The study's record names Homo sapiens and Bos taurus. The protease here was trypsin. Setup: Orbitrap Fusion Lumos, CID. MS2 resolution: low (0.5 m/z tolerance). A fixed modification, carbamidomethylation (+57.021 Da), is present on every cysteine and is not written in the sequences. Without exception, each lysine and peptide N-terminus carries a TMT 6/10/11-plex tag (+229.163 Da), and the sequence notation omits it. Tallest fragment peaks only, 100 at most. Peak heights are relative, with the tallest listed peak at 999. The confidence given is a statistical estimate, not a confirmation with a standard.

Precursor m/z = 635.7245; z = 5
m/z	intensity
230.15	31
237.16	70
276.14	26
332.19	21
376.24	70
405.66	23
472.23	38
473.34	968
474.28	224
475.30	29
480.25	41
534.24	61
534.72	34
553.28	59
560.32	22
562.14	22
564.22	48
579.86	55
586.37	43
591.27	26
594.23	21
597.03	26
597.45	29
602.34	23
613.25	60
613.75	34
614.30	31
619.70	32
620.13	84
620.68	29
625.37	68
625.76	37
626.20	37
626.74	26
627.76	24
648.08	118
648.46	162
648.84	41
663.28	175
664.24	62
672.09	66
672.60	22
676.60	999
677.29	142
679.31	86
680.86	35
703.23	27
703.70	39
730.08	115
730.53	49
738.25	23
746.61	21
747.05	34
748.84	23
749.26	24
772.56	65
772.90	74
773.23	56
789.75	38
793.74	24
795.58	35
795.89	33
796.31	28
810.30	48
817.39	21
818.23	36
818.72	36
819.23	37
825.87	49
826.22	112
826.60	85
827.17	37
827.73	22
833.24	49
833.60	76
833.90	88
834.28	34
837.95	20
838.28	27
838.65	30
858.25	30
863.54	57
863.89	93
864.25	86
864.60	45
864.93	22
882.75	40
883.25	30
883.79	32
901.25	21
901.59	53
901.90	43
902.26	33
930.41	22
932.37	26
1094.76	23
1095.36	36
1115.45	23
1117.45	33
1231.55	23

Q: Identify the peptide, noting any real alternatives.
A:
1. YNGVFQECCQAEDKGACLLPK: 99%

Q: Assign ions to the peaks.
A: y1 (376.24), y2 (473.34), y2 13C (474.28), b3 (564.22), y3 (586.37), b4 (663.28), b4 13C (664.24)

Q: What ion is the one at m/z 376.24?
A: The peak at m/z 376.24 is y1: the last residue (K), charge 1+.

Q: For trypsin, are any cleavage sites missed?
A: No cut occurred after K14, so the count is 1.

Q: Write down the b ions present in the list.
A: b3 and b4.

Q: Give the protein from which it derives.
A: Albumin (ALB, P02769, Bos taurus), residues 184 to 204.